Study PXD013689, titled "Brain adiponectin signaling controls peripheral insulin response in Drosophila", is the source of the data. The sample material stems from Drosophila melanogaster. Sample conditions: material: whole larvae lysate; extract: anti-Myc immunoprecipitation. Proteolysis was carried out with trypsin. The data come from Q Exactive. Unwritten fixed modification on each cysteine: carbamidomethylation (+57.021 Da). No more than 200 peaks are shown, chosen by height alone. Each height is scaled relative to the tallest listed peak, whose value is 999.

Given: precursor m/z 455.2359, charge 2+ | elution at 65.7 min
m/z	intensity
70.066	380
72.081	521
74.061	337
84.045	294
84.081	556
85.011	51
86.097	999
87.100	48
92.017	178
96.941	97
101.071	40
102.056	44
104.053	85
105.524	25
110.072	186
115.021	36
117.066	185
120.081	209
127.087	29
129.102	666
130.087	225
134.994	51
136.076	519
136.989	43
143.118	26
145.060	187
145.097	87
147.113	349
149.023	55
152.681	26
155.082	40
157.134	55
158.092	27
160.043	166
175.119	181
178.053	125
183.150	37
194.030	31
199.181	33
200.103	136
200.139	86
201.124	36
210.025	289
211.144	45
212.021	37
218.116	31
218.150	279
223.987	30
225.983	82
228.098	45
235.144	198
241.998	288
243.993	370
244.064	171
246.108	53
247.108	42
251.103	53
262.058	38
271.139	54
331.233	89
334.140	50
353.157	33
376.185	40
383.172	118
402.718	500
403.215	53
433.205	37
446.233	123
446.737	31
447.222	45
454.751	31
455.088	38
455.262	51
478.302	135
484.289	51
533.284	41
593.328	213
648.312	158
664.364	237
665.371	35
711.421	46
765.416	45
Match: SGTADFLAK
Estimated probability: 0.99
Modifications: none
Formula: C40H64N10O14
Precursor mass error: -3.4 ppm
Matched intensity: 50%
Measured neutral mass: 908.457 Da
Order not shown by the fragments: S1-G2
Annotated peaks: 74.06 -> Imm-T; 84.08 -> Imm-K-NH3; 86.10 -> Imm-L/I; 87.10 -> Imm-L/I isotope; 117.07 -> a2; 120.08 -> Imm-F; 129.10 -> y1-H2O; 130.09 -> y1-NH3; 145.06 -> b2; 147.11 -> y1; 200.14 -> y2-H2O; 201.12 -> y2-NH3; 218.12 -> a3; 218.15 -> y2; 228.10 -> b3-H2O; 246.11 -> b3; 331.23 -> y3; 334.14 -> internal-ADF; 376.19 -> internal-DFL; 402.72 -> y8-H2O^2; 403.22 -> y8-H2O^2 isotope; 446.23 -> prec-H2O^2; 446.74 -> prec-H2O^2 isotope; 447.22 -> internal-ADFL; 478.30 -> y4; 593.33 -> y5; 664.36 -> y6; 665.37 -> y6 isotope; 765.42 -> y7